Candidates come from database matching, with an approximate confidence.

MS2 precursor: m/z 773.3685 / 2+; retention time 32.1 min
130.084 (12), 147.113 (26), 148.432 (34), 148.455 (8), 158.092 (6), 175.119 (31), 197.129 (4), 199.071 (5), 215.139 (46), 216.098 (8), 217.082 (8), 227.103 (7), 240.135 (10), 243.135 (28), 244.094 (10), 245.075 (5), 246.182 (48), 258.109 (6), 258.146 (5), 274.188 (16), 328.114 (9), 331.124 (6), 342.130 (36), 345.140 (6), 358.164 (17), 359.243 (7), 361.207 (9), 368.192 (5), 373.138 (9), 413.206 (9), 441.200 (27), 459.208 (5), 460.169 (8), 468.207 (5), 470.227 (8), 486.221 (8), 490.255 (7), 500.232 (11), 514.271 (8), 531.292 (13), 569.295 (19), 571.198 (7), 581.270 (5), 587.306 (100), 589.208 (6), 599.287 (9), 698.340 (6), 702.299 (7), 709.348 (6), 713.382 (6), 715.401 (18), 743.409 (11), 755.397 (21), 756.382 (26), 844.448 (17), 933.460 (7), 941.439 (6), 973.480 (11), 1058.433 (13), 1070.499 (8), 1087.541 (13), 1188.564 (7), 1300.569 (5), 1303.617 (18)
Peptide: unassigned
Measured neutral mass: 1544.722 Da

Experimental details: The sample: organism: Cuerna striata; material: spermatostyles (pooled from several males); extract: SDS-PAGE gel slice, in-gel tryptic digest; fraction: gel slice 2. Proteins were proteolysed with trypsin. Instrument | Orbitrap Fusion Lumos.